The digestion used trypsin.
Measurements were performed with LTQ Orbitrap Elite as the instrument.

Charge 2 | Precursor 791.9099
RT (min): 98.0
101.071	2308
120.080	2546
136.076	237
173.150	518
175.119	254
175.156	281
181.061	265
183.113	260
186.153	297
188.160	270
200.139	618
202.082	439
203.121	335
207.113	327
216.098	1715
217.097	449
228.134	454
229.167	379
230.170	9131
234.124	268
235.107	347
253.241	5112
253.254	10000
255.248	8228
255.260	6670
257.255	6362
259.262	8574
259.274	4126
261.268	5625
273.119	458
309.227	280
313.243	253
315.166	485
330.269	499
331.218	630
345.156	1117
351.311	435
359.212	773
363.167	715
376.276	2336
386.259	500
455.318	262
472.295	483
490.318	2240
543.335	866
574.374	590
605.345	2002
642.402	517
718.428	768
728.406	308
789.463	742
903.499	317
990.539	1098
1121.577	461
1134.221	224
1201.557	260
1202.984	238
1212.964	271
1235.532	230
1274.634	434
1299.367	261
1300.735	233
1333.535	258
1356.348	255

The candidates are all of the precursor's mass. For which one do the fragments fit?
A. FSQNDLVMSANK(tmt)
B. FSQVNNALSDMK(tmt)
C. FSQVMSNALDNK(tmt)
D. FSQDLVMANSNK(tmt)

Pick C, FSQVMSNALDNK(tmt).

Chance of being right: 99%
Peak labels: 101.071 imm(Q) | 120.080 imm(F) | 207.113 a2 | 217.097 b2-H2O | 230.170 tag ion | 235.107 b2 | 345.156 b3-H2O | 363.167 b3 | 376.276 y1 | 490.318 y2 | 605.345 y3 | 718.428 y4 | 789.463 y5 | 903.499 y6 | 990.539 y7 | 1121.577 y8